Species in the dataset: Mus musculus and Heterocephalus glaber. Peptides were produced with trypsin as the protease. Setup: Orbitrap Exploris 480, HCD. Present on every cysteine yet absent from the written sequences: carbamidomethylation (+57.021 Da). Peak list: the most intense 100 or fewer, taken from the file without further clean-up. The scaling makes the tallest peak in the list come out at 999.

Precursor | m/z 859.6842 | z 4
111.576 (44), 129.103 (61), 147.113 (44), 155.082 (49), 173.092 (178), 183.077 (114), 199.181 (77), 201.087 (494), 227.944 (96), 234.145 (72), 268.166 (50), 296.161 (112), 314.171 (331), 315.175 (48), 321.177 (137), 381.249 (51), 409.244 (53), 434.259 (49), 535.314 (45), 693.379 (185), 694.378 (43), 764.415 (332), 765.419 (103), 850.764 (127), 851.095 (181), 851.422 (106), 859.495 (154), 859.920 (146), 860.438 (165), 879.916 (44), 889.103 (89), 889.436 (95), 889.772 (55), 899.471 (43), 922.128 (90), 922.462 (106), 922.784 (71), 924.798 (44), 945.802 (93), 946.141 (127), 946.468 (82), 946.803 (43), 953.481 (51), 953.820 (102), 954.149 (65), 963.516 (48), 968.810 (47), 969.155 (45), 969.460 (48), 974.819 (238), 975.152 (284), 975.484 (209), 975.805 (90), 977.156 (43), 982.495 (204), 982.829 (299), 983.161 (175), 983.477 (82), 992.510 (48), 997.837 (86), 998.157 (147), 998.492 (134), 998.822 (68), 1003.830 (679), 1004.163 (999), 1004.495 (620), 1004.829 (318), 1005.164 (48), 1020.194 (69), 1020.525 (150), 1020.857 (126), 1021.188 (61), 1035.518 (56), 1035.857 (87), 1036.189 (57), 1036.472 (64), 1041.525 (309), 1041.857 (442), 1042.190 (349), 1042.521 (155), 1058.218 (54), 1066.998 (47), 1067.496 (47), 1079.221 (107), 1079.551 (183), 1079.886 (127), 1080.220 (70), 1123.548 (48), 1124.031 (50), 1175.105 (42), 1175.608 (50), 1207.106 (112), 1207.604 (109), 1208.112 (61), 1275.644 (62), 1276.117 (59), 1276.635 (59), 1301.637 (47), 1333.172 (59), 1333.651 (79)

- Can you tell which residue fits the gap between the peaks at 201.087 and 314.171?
  Spacing 113.084 -> leucine or isoleucine (L/I), residue mass 113.084.

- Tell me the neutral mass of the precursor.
  3434.708 Da, obtained as 4 × (m/z − 1.00728).

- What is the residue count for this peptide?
  Number of residues: 32.

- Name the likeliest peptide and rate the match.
  * EALLSSAVDHGSDEVKFRQDLM(ox)NIAGTTLSSK	99%

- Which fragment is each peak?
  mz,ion
129.103,y1-H2O
147.113,y1
173.092,a2
183.077,b2-H2O
201.087,b2
234.145,y2
296.161,b3-H2O
314.171,b3
315.175,b3 isotope
321.177,y3
409.244,b4-H2O
434.259,y4
535.314,y5
693.379,y7
694.378,y7 isotope
764.415,y8
765.419,y8 isotope
850.764,y23 3+
851.095,y23 3+ isotope
851.422,y23 3+ 2nd isotope
889.103,y24 3+
889.436,y24 3+ isotope
889.772,y24 3+ 2nd isotope
899.471,y16 2+
922.128,y25 3+
922.462,y25 3+ isotope
945.802,y26 3+
946.141,y26 3+ isotope
946.468,y26 3+ 2nd isotope
946.803,y26 3+ 3rd isotope
963.516,y17 2+
974.819,y27 3+
975.152,y27 3+ isotope
975.484,y27 3+ 2nd isotope
1003.830,y28 3+
1004.163,y28 3+ isotope
1004.495,y28 3+ 2nd isotope
1004.829,y28 3+ 3rd isotope
1035.518,b19 2+
1041.525,y29 3+
1041.857,y29 3+ isotope
1042.190,y29 3+ 2nd isotope
1042.521,y29 3+ 3rd isotope
1079.221,y30 3+
1079.551,y30 3+ isotope
1079.886,y30 3+ 2nd isotope
1080.220,y30 3+ 3rd isotope
1175.105,y22-CH4SO 2+
1175.608,y22-CH4SO 2+ isotope
1207.106,y22 2+
1207.604,y22 2+ isotope
1208.112,y22 2+ 2nd isotope
1275.644,y23 2+
1333.172,y24 2+

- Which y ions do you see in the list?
  y1, y2, y3, y4, y5, y7, y8, y16, y17, y22, y23, y24, y25, y26, y27, y28, y29 and y30.

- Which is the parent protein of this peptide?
  T-complex protein 1 subunit beta (CCT2, A0A0P6JGG8, Heterocephalus glaber), residues 139 to 170; number of other genes with the same peptide: 1.

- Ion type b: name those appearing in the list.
  b2, b3 and b19.